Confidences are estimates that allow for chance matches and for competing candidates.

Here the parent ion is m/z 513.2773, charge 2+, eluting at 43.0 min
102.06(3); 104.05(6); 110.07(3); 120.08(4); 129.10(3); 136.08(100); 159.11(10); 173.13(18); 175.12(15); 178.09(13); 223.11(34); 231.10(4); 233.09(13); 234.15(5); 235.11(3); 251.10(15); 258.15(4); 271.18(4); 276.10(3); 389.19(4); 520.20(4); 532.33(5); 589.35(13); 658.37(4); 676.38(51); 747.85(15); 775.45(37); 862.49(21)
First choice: YSVSGMLLR (99%)
Mods: none | Molecular formula: C45H76N12O13S | Calculated mass: 1024.5376 Da | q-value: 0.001 | Observed mass: 1024.540 Da | Order not fixed by the main ion series: M6-L8
Peak labels:
102.06(3) [?]; 104.05(6) [immonium M]; 110.07(3) [?]; 120.08(4) [?]; 129.10(3) [?]; 136.08(100) [immonium Y]; 159.11(10) [?]; 173.13(18) [?]; 175.12(15) [y1]; 178.09(13) [?]; 223.11(34) [a2]; 231.10(4) [?]; 233.09(13) [b2-H2O]; 234.15(5) [?]; 235.11(3) [?]; 251.10(15) [b2]; 258.15(4) [?]; 271.18(4) [y2-NH3]; 276.10(3) [int(SGM)]; 389.19(4) [int(SGML)]; 520.20(4) [?]; 532.33(5) [y4]; 589.35(13) [y5]; 658.37(4) [y6-H2O]; 676.38(51) [y6]; 747.85(15) [?]; 775.45(37) [y7]; 862.49(21) [y8]

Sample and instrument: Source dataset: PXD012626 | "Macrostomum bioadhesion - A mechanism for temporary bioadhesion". Species sampled: Macrostomum lignano. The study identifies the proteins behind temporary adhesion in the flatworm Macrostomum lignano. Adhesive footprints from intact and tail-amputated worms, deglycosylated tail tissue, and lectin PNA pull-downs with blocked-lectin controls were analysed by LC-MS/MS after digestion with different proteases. Sample conditions: strain: DV1; material: tail tissue; extract: deglycosylated. The protease used was trypsin. The spectra come from Q Exactive, and fragmentation was by HCD.